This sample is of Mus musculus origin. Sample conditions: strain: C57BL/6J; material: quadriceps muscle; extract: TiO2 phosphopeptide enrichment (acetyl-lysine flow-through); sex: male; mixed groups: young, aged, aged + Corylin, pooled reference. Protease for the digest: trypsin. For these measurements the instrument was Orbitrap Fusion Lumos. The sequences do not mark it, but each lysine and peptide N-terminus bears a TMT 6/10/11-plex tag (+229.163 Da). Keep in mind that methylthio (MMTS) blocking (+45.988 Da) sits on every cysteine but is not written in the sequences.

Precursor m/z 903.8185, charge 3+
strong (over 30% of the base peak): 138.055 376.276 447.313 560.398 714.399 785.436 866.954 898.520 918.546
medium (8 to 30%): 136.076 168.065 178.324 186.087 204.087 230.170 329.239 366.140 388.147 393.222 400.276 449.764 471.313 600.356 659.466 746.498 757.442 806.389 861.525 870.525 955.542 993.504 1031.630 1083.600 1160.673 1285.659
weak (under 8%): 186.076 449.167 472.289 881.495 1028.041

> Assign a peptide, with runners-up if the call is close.
VAAENAIGQSDYTEIGDSVLAK
How sure: very strong, 99%

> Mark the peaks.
{"b6": 785.436, "b7": 898.520, "y3": 560.398, "y2": 447.313, "y7": 918.546, "y1": 376.276, "b5": 714.399, "intact tag": 230.170, "y5": 746.498, "b8": 955.542, "b9": 1083.600, "b4": 600.356, "y8": 1031.630, "y4": 659.466, "b11": 1285.659, "immonium Y": 136.076, "y6": 861.525, "b3": 471.313, "a6": 757.442, "b2": 400.276, "b1": 329.239, "internal NA": 186.087, "internal GQSD": 388.147, "a7": 870.525, "y9": 1160.673, "b7-NH3": 881.495}

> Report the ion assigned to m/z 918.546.
The identity of the m/z 918.546 peak is y7: the last 7 residues (GDSVLAK), charge 1+.

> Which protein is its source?
Titin (Ttn, A2ASS6), residues 15946 to 15967.

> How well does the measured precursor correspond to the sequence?
The theoretical value, m/z 903.8164, yields a relative error of +2.3 ppm.

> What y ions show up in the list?
y1, y2, y3, y4, y5, y6, y7, y8 and y9.